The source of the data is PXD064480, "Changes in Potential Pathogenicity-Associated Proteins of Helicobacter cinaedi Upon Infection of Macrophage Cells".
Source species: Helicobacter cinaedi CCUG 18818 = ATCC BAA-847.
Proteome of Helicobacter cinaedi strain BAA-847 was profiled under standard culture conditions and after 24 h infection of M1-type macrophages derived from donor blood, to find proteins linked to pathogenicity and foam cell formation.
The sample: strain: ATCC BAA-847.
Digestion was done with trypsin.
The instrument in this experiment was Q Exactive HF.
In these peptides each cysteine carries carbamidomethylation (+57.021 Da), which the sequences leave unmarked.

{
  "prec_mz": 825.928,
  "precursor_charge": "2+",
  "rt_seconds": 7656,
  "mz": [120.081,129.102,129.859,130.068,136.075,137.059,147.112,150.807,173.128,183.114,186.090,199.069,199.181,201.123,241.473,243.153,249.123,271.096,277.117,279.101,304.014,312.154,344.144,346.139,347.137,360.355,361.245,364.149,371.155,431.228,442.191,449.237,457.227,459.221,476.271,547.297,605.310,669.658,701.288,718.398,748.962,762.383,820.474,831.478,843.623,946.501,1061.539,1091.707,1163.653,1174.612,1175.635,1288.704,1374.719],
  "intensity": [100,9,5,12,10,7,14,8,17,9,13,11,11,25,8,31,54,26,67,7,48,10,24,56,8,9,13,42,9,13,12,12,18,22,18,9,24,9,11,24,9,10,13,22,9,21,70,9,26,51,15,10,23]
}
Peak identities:
| m/z | ion |
|---|---|
| 120.081 | Imm-F |
| 129.102 | y(1)-H2O |
| 147.112 | y(1) |
| 173.128 | int. SL-CO |
| 183.114 | int. SL-H2O |
| 201.123 | int. SL |
| 249.123 | a(2) |
| 277.117 | b(2) |
| 344.144 | int. IDD |
| 346.139 | b(3)-H2O |
| 361.245 | y(3) |
| 364.149 | b(3) |
| 457.227 | int. LIDD |
| 459.221 | b(4)-H2O |
| 476.271 | y(4) |
| 605.310 | y(5) |
| 718.398 | y(6) |
| 831.478 | y(7) |
| 946.501 | y(8) |
| 1061.539 | y(9) |
| 1174.612 | y(10) |
| 1374.719 | y(12) |
ID: FESLIDDLIEDTIK - 99%
Molecular formula: C74H119N15O27
Intensity explained: 64%
Backbone bonds with an ion: 11 of 13
Protein match: Chaperone protein DnaK (dnaK, A0AAI8MM49)
Taxon: Helicobacter cinaedi
Observed mass: 1649.841 Da